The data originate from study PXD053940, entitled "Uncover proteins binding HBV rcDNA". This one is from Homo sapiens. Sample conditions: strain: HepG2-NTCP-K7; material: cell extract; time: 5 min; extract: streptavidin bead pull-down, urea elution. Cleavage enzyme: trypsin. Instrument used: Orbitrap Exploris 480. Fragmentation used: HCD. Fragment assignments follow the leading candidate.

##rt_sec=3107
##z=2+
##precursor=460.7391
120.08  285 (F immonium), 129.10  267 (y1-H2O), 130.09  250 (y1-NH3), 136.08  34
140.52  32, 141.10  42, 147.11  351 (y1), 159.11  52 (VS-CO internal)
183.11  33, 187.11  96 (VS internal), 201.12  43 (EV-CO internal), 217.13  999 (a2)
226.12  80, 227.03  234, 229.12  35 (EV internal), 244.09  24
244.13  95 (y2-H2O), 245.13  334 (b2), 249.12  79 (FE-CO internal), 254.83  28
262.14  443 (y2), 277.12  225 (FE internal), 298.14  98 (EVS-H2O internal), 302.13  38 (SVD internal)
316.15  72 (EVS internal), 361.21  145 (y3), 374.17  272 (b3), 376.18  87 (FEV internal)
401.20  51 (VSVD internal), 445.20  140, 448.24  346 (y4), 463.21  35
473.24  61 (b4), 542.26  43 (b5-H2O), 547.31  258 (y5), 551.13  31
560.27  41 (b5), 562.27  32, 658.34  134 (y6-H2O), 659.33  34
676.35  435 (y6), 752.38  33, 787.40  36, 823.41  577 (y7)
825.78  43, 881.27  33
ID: PFEVSVDK
Probability: 99%
Modifications: none | Explained intensity: 87% | Bond coverage: 7 of 7 | Source protein: Filamin-B (FLNB, O75369) | Protein positions: 342-349 | Taxon: Homo sapiens | Specificity: one end was not made by the enzyme